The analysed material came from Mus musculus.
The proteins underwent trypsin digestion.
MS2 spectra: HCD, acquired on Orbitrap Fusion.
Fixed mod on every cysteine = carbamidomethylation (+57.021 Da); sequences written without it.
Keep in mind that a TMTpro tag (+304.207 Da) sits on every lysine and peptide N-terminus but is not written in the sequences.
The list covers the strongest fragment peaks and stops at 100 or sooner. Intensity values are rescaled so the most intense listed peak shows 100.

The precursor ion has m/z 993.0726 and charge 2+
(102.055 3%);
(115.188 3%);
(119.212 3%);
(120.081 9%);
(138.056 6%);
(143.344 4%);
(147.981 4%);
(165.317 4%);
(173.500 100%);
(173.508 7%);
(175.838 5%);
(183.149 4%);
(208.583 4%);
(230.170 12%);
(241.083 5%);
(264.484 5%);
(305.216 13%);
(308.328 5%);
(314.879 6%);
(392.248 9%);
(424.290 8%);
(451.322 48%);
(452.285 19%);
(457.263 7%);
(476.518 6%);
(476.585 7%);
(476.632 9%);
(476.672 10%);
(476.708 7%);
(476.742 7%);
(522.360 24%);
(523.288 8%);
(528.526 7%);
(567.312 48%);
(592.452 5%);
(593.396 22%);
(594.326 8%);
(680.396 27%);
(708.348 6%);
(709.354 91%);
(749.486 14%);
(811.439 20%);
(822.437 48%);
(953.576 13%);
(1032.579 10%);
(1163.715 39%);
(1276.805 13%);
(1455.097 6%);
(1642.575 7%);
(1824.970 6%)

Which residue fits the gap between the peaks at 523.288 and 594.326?
The gap amounts to 71.038; the matching residue is alanine (A) at residue mass 71.037.

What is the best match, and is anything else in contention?
1) SMADIPLGFGVAAK (0.99)

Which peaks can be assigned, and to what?
- y1 +K, 451.322
- y2 +A, 522.360
- y3 +A, 593.396
- y5 +GV, 749.486
- y7 +GF, 953.576
- y9 +PL, 1163.715
- y10 +I, 1276.805
- b1 +S, 392.248
- b2 +M, 523.288
- b3 +A, 594.326
- b4 +D, 709.354
- b5 +I, 822.437
- b7 +PL, 1032.579
- immonium F, 120.081
- whole tag, 305.216

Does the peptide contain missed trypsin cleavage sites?
No missed sites.

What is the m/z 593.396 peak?
The peak at m/z 593.396 is y3: the last 3 residues (AAK), charge 1+.

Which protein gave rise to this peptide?
60S ribosome subunit biogenesis protein NIP7 homolog (Nip7, Q9CXK8), residues 135 to 148.

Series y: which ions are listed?
y1, y2, y3, y5, y7, y9 and y10.